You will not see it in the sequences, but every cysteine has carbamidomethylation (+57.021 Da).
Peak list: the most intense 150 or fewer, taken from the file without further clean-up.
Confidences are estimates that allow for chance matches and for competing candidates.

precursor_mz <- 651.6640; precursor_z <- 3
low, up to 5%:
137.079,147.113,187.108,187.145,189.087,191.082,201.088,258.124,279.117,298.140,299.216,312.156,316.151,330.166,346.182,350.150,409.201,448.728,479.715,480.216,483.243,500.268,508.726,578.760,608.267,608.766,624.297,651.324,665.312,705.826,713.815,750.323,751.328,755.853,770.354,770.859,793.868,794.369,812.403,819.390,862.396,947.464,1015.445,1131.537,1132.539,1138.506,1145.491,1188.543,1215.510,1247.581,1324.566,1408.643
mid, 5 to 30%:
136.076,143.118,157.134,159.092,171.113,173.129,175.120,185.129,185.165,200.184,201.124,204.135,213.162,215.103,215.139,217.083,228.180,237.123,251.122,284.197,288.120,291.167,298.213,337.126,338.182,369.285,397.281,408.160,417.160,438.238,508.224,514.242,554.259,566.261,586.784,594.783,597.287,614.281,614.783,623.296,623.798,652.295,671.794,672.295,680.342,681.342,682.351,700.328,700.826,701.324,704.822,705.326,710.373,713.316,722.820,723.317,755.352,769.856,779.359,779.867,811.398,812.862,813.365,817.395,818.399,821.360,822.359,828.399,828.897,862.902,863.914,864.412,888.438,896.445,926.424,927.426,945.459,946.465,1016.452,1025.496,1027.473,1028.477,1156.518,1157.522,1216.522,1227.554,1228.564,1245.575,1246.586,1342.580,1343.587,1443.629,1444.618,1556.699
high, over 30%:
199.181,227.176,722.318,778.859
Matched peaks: 175.120 is y1, 338.182 is y2, 554.259 is y4, 682.351 is y5, 811.398 is y6, 926.424 is y7, 1027.473 is y8, 514.242 is y8(2+), 1156.518 is y9, 578.760 is y9(2+), 1227.554 is y10, 614.281 is y10(2+), 1342.580 is y11, 671.794 is y11(2+), 1443.629 is y12, 722.318 is y12(2+), 1556.699 is y13, 778.859 is y13(2+), 828.399 is y14(2+), 863.914 is y15(2+), 227.176 is b2, 298.213 is b3, 397.281 is b4, 1138.506 is y9-H2O, 1324.566 is y11-H2O, 713.316 is y12-H2O(2+), 769.856 is y13-H2O(2+), 819.390 is y14-H2O(2+), 199.181 is a2, 369.285 is a4, 143.118 is AV-CO internal, 157.134 is LA-CO internal, 171.113 is AV internal, 185.129 is LA internal, 185.165 is VL-CO internal, 187.145 is LT-CO internal, 189.087 is TD-CO internal, 201.088 is AE internal, 213.162 is VL internal, 215.139 is LT internal, 217.083 is TD internal, 284.197 is LAV internal, 288.120 is TDA internal, 312.156 is LTD-H2O internal, 330.166 is LTD internal, 417.160 is TDAE internal, 136.076 is Imm-Y, 137.079 is Imm-Y isotope, 200.184 is a2 isotope, 228.180 is b2 isotope, 299.216 is b3 isotope, 614.783 is y10(2+) isotope, 672.295 is y11(2+) isotope, 713.815 is y12-H2O(2+) isotope, 722.820 is y12(2+) isotope, 723.317 is y12(2+) 2nd isotope, 770.354 is y13-H2O(2+) isotope, 770.859 is y13-H2O(2+) 2nd isotope, 779.359 is y13(2+) isotope, 779.867 is y13(2+) 2nd isotope, 812.403 is y6 isotope, 828.897 is y14(2+) isotope, 864.412 is y15(2+) isotope, 927.426 is y7 isotope, 1028.477 is y8 isotope, 1157.522 is y9 isotope, 1228.564 is y10 isotope, 1343.587 is y11 isotope
Best match: LLAVLTDAETDEKSEYR
Posterior probability: 99%
Not ruled out: none in contention
Molecular formula: C84H137N21O32; Precursor mass error: -1.9 ppm; Matched intensity: 62%; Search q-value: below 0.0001; Source protein: Aminoglycoside phosphotransferase domain-containing protein (FUG_LOCUS477404, A0A2H3H3I7); Species: Gibberella zeae; Observed mass: 1951.970 Da; Residues whose order the peaks leave open: S14-E15
Probable second peptide in the scan: IIVDTYGGWGAHGGGAFSGK [z=3] - 147.113 is y1, 204.135 is y2, 291.167 is y3, 438.238 is y4, 680.342 is y8, 817.395 is y9, 888.438 is y10, 945.459 is y11, 1131.537 is y12, 1245.575 is y14, 1408.643 is y15

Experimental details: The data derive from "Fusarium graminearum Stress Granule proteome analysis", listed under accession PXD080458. The sample comes from Fusarium graminearum. Experimental condition: extract: stress granule-enriched fraction. Proteolysis was carried out with trypsin. What were the spectra measured on? Q Exactive.